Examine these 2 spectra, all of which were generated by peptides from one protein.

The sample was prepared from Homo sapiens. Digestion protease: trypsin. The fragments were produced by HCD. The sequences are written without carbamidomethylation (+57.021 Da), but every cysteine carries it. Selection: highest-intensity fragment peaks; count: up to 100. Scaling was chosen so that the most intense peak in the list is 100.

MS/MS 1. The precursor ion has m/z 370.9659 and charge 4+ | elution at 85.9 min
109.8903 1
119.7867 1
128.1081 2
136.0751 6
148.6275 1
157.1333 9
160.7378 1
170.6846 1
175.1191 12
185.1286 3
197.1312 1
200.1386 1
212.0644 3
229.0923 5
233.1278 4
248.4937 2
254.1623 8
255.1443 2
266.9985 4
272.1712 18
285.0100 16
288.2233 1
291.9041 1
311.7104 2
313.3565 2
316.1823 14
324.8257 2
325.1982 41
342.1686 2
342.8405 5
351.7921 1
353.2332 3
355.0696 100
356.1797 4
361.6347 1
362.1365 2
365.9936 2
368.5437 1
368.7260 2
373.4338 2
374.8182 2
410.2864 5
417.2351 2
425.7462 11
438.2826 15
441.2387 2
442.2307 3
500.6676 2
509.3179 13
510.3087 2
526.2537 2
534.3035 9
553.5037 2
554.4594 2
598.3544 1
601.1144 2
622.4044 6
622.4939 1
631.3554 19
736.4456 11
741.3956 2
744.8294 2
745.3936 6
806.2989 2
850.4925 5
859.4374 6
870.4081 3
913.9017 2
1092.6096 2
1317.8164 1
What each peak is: imm(Y) = 136.0751; internal AI-CO = 157.1333; y(1)+ = 175.1191; internal AI = 185.1286; internal NN = 229.0923; b(2)+ = 254.1623; y(2)-NH3+ = 255.1443; y(2)+ = 272.1712; y(5)++ = 316.1823; b(3)+ = 325.1982; b(7)++ = 368.7260; a(4)+ = 410.2864; b(8)-NH3++ = 417.2351; b(8)++ = 425.7462; b(4)+ = 438.2826; b(5)+ = 509.3179; y(4)+ = 534.3035; b(6)+ = 622.4044; y(5)+ = 631.3554; b(7)+ = 736.4456; y(6)+ = 745.3936; b(8)+ = 850.4925; y(7)+ = 859.4374
Candidates, best first:
1. RPAIAINNPYVPR: 0.99

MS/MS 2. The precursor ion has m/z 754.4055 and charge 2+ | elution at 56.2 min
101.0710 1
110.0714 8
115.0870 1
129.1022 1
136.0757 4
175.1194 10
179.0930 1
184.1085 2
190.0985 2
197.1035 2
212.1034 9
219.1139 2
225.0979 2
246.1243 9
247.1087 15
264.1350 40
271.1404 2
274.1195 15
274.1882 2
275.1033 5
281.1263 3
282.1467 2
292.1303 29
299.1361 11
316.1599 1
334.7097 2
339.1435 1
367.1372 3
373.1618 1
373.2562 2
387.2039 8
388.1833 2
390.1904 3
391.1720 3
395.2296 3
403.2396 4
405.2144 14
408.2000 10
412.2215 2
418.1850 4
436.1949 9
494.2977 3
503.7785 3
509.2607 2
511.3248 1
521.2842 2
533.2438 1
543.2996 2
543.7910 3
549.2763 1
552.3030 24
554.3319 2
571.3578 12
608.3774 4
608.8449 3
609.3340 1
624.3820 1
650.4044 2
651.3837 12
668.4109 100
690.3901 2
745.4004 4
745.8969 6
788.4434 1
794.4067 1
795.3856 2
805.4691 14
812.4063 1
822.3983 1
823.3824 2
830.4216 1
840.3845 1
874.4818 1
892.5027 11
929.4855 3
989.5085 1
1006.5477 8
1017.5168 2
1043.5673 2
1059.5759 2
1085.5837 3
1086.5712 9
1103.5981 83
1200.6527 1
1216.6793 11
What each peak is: a(1)+ = 101.0710; imm(H) = 110.0714; imm(Y) = 136.0757; y(1)+ = 175.1194; internal PN-CO = 184.1085; internal SH-CO = 197.1035; internal PN = 212.1034; internal SH = 225.0979; a(2)+ = 264.1350; b(2)-H2O+ = 274.1195; y(2)+ = 274.1882; b(2)-NH3+ = 275.1033; internal PNS-H2O = 281.1263; b(2)+ = 292.1303; internal PNS = 299.1361; y(6)++ = 334.7097; internal NSH = 339.1435; y(3)+ = 373.2562; b(3)-H2O+ = 387.2039; b(3)-NH3+ = 388.1833; internal PPTV = 395.2296; y(7)++ = 403.2396; b(3)+ = 405.2144; internal LPNS = 412.2215; internal PNSH = 436.1949; internal PPTVV = 494.2977; y(9)++ = 503.7785; y(10)-H2O++ = 543.2996; y(10)-NH3++ = 543.7910; y(10)++ = 552.3030; y(5)-NH3+ = 554.3319; y(5)+ = 571.3578; y(11)++ = 608.8449; y(6)-H2O+ = 650.4044; y(6)-NH3+ = 651.3837; y(6)+ = 668.4109; parent-H2O++ = 745.4004; parent-NH3++ = 745.8969; y(7)-NH3+ = 788.4434; y(7)+ = 805.4691; b(7)-H2O+ = 822.3983; b(7)-NH3+ = 823.3824; y(8)+ = 892.5027; y(9)+ = 1006.5477; y(10)-H2O+ = 1085.5837; y(10)-NH3+ = 1086.5712; y(10)+ = 1103.5981; y(11)+ = 1216.6793
Candidates, best first:
1. QYLPNSHPPTVVR: 0.99

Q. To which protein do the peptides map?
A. Kappa-casein (CSN3, P07498).

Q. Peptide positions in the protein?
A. RPAIAINNPYVPR (66-78), QYLPNSHPPTVVR (97-109).

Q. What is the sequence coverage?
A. The covered part amounts to 26 of 182 residues (14%).